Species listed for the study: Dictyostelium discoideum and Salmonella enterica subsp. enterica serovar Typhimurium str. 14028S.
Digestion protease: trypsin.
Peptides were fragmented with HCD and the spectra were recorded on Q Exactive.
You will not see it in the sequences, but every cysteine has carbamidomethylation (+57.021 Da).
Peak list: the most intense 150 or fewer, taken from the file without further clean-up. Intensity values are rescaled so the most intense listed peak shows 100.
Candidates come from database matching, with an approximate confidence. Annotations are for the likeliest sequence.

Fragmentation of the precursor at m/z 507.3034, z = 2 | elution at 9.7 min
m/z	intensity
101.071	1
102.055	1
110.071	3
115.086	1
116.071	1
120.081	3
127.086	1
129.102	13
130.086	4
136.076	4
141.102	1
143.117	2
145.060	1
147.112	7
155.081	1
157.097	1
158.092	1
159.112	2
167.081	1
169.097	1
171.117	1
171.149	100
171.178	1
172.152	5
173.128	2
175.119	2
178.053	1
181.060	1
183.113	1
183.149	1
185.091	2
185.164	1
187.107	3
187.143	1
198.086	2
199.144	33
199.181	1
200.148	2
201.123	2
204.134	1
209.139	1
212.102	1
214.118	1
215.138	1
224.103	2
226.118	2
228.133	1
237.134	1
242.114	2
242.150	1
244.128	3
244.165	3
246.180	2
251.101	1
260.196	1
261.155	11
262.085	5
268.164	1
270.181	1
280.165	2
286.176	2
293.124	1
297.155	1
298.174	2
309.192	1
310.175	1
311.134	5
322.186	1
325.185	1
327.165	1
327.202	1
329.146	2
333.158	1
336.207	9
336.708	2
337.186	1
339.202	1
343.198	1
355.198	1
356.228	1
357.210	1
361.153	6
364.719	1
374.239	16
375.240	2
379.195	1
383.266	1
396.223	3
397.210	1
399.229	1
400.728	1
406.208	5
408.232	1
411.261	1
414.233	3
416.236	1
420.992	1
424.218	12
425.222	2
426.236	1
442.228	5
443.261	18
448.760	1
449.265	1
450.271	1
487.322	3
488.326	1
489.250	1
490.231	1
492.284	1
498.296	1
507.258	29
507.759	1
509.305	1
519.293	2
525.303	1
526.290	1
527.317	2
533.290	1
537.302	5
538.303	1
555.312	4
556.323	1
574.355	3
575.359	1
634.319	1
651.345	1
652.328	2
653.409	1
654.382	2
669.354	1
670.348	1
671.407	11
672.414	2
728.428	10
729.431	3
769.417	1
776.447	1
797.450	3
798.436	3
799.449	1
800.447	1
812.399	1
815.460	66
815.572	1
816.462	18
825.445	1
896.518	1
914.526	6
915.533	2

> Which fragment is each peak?
147.112 y1 +K | 261.155 y2 +N | 374.239 y3 +L | 487.322 y4 +I | 574.355 y5 +S | 671.407 y6 +P | 336.207 y6^2+ | 728.428 y7 +G | 364.719 y7^2+ | 815.460 y8 +S | 408.232 y8^2+ | 914.526 y9 +V | 199.144 b2 +VV | 286.176 b3 +S | 343.198 b4 +G | 129.102 y1-18 | 130.086 y1-17 | 244.128 y2-17 | 356.228 y3-18 | 357.210 y3-17 | 654.382 y6-17 | 327.202 y6-18^2+ | 797.450 y8-18 | 798.436 y8-17 | 399.229 y8-18^2+ | 896.518 y9-18 | 448.760 y9-18^2+ | 268.164 b3-18 | 325.185 b4-18 | 171.149 a2 | 498.296 precursor-18^2+ | 127.086 internal GP-28 | 145.060 internal SG | 155.081 internal GP | 157.097 internal PS-28 | 159.112 internal VS-28 | 167.081 internal PS-18 | 169.097 internal VS-18 | 173.128 internal SI-28 | 183.113 internal SI-18 | 185.091 internal PS | 187.107 internal VS | 201.123 internal SI | 224.103 internal SGP-18 | 228.133 internal LN | 242.114 internal SGP | 280.165 internal PSI-18 | 298.174 internal PSI | 329.146 internal SGPS | 355.198 internal GPSI | 411.261 internal PSIL | 525.303 internal PSILN | 172.152 a2 13C | 200.148 b2 13C | 336.708 y6^2+ 13C | 375.240 y3 13C | 449.265 y9-18^2+ 13C | 488.326 y4 13C | 575.359 y5 13C | 672.414 y6 13C | 729.431 y7 13C | 816.462 y8 13C | 915.533 y9 13C

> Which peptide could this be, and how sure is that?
{"VVSGPSILNK": 0.99}

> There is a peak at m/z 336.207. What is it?
Identity of m/z 336.207: y6^2+ - the last 6 residues (PSILNK), charge 2+.

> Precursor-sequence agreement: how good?
The calculated m/z equals 507.3031; accordingly, the error equals +0.5 ppm.

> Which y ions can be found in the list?
y1, y2, y3, y4, y5, y6, y7, y8 and y9.